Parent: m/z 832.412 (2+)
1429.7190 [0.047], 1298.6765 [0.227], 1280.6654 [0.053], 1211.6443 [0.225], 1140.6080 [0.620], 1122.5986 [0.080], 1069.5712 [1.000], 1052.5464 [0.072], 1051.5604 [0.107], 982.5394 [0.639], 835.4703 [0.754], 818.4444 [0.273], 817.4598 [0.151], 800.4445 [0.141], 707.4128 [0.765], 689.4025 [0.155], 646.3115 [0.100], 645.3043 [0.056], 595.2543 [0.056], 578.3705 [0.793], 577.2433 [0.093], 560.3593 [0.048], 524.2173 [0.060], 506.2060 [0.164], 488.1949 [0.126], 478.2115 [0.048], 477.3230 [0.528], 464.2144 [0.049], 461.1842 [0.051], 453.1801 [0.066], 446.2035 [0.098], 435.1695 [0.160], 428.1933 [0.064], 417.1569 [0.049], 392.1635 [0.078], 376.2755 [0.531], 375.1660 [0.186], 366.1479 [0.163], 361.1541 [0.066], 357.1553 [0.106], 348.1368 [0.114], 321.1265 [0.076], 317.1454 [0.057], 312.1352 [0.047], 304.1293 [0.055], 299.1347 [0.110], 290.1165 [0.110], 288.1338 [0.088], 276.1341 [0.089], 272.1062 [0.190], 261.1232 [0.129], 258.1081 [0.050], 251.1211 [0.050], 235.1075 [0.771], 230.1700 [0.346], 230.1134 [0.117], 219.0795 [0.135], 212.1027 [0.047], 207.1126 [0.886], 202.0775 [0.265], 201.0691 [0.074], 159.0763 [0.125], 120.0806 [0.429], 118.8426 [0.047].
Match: SFMSAASFQETTK(tmt)
Certainty: confident, 99%
Modifications: a TMT 6/10/11-plex tag on K13 | Formula: C70[13C]4H115N16[15N]O24S | Matched intensity: 85% | Bond coverage: 11 of 12 | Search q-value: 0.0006
Fragment annotation: 376.2755 (y1), 477.3230 (y2), 578.3705 (y3), 707.4128 (y4), 835.4703 (y5), 982.5394 (y6), 1069.5712 (y7), 1140.6080 (y8), 1211.6443 (y9), 1298.6765 (y10), 1429.7190 (y11), 235.1075 (b2), 366.1479 (b3), 453.1801 (b4), 524.2173 (b5), 595.2543 (b6), 560.3593 (y3-H2O), 689.4025 (y4-H2O), 817.4598 (y5-H2O), 818.4444 (y5-NH3), 1051.5604 (y7-H2O), 1052.5464 (y7-NH3), 1122.5986 (y8-H2O), 1280.6654 (y10-H2O), 348.1368 (b3-H2O), 435.1695 (b4-H2O), 506.2060 (b5-H2O), 577.2433 (b6-H2O), 207.1126 (a2), 159.0763 (int SA), 201.0691 (int MS-H2O), 212.1027 (int SAA-H2O), 219.0795 (int MS), 230.1134 (int SAA), 258.1081 (int QE), 272.1062 (int MSA-H2O), 276.1341 (int FQ), 290.1165 (int MSA), 317.1454 (int SAAS), 361.1541 (int MSAA), 120.0806 (F immonium), 230.1700 (intact tag)

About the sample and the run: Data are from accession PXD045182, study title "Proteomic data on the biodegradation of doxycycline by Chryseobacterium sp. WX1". Sample species: Chryseobacterium sp. P567. Experimental condition: strain: WX1; material: cells; time: 24 h; medium: doxycycline degradation medium. The proteins underwent trypsin digestion. Setup: Orbitrap Exploris 480, HCD.